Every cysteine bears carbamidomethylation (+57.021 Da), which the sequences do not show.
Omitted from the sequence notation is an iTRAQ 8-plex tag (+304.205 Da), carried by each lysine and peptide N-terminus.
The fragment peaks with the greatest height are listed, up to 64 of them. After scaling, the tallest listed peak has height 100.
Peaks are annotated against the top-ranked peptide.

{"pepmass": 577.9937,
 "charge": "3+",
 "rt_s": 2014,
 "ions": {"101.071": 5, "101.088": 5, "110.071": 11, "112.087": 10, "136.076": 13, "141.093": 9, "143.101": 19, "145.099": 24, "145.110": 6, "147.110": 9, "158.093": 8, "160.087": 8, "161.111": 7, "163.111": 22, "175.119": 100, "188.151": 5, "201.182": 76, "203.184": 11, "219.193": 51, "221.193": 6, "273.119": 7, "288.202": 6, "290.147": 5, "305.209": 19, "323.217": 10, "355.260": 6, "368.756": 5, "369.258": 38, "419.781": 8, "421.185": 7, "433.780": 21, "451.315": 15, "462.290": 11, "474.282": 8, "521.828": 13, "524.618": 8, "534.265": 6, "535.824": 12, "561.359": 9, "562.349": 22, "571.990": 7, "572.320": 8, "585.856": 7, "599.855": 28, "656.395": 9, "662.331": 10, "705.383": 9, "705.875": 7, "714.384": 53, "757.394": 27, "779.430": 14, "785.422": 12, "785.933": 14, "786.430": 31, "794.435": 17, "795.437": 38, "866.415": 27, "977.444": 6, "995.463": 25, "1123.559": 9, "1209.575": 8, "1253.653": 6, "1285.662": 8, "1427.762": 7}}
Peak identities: 101.071: Q immonium, 112.087: R-NH3 immonium, 158.093: y1-NH3, 175.119: y1, 273.119: y2-NH3, 290.147: y2, 369.258: b1++, 421.185: y3, 433.780: b2++, 462.290: b3++, 534.265: y4, 535.824: b4++, 571.990: precursor-H2O+++, 572.320: precursor-NH3+++, 599.855: b5++, 656.395: b6++, 662.331: y5, 779.430: b8++, 866.415: y7, 977.444: y8-H2O, 995.463: y8
Assignment: KEGFQLMDR 90%; or KEGFQIMDR 5%
PTMs: only the fixed ones
Molecular formula: C62[13C]14H126N20[15N]2O21S
Calculated mass: 1730.9599 Da
Precursor error: -0.4 ppm
Intensity explained: 35%
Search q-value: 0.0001
Specificity: one end was not made by the enzyme

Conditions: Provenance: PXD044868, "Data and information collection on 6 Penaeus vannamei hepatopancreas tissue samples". This sample is of Penaeus vannamei origin. Shrimp (Penaeus vannamei) were injected with dsRNA against interferon regulatory factor (PvIRF) or control EGFP dsRNA, then infected with white spot syndrome virus 12 h later. Hepatopancreas was collected 12 h after infection, pooled into three subgroups per group, and profiled by iTRAQ quantitative proteomics. Sample conditions: material: hepatopancreas; treatment: white spot syndrome virus infection; time: 12 h post infection. Digest: trypsin. The data come from Q Exactive HF.